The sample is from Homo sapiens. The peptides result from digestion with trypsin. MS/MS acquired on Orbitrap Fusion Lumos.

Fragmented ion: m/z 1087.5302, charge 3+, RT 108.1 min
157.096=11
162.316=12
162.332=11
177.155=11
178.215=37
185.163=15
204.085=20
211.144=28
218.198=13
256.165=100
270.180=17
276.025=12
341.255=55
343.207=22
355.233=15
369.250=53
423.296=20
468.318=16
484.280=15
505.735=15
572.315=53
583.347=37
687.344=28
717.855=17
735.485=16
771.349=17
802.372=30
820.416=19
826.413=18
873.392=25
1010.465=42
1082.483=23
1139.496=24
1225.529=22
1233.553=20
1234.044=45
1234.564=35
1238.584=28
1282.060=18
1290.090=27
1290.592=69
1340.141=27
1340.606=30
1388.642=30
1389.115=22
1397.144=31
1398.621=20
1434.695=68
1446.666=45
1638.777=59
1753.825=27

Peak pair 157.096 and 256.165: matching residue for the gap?
With a residue mass of 99.068, valine (V) matches the gap of 99.069.

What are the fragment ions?
157.096 [b2], 256.165 [b3], 270.180 [int(GVI)], 341.255 [a4], 343.207 [y3], 369.250 [b4], 468.318 [b5], 505.735 [y9(2+)], 572.315 [y5], 583.347 [b6], 687.344 [y6], 717.855 [y13(2+)], 802.372 [y7], 873.392 [y8], 1010.465 [y9], 1139.496 [y10], 1233.553 [y23(2+)], 1234.044 [y23(2+) iso1], 1238.584 [y11], 1290.090 [y24(2+)], 1290.592 [y24(2+) iso1], 1388.642 [y26-17(2+)], 1397.144 [y26(2+)], 1434.695 [y13], 1446.666 [y27(2+)], 1638.777 [y15], 1753.825 [y16]

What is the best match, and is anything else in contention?
VGVIVDVLSDTASNHN(+0.98)GFPVVEHADDTQPAR
Match confidence: good, 95%

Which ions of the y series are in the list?
y3, y5, y6, y7, y8, y9, y10, y11, y13, y15, y16, y23, y24, y26 and y27.

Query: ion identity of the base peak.
m/z 256.165 is identified as b3, representing the first 3 residues (VGV), charge 1+.